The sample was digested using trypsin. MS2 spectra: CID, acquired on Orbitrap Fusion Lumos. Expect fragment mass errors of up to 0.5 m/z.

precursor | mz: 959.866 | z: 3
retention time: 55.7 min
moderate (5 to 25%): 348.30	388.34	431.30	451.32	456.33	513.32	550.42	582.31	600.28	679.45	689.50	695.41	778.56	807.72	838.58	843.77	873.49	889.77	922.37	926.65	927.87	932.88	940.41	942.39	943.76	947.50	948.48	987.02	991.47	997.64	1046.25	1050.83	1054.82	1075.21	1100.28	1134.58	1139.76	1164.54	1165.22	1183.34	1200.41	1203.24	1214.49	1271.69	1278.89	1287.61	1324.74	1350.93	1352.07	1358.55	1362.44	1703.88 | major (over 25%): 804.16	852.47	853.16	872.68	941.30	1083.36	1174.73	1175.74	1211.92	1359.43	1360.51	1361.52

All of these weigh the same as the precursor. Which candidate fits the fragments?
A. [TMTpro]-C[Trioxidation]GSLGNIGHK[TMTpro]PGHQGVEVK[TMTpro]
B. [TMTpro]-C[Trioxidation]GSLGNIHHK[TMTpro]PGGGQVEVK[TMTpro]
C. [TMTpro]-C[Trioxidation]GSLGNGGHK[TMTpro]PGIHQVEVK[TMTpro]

[TMTpro]-C[Trioxidation]GSLGNIHHK[TMTpro]PGGGQVEVK[TMTpro] (B). In terms of matched b and y ions, the counts are 20 for A, 25 for B and 19 for C.

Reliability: high
Matched peaks: y1 at 451.32, b1 at 456.33, b2 at 513.32, y2 at 550.42, b3-H2O or y11+++ at 582.31, b3 at 600.28, y3 at 679.45, b4-H2O at 695.41, y4 at 778.56, y10++ at 804.16, b10-H2O++ at 843.77, b10++ at 852.47, y11++ at 872.68, y12++ at 941.30, b7 or y13++ at 997.64, b15++ at 1050.83, y14++ at 1054.82, y15++ at 1083.36, b16++ at 1100.28, b8 at 1134.58, y16++ at 1139.76, b17++ at 1164.54, y9 at 1174.73, y9 isotope at 1175.74, y17++ at 1183.34, y18++ at 1211.92, b18++ at 1214.49, b9 at 1271.69, b10 at 1703.88